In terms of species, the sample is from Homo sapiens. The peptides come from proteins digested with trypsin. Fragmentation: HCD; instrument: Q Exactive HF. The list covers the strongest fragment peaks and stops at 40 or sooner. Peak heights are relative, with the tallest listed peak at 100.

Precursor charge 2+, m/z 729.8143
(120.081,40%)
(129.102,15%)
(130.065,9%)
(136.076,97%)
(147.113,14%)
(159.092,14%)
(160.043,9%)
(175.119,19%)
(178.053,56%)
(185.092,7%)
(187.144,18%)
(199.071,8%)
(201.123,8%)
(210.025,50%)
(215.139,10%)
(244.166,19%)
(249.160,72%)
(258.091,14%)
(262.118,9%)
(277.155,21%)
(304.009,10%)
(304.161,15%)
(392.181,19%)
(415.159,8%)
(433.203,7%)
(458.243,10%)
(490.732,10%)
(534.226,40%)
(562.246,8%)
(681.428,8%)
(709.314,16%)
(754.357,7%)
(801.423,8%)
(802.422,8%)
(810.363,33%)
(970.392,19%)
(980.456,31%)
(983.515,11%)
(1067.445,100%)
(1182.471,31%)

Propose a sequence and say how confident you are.
YLDPC[Carbamidomethyl]TFEEER, 99%

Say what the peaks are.
175.119,y1
304.161,y2
433.203,y3
562.246,y4
709.314,y5
810.363,y6
970.392,y7
1067.445,y8
534.226,y8(2+)
1182.471,y9
277.155,b2
392.181,b3
249.160,a2
258.091,int PC[Carbamidomethyl]
120.081,imm F
136.076,imm Y

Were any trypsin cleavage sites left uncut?
No.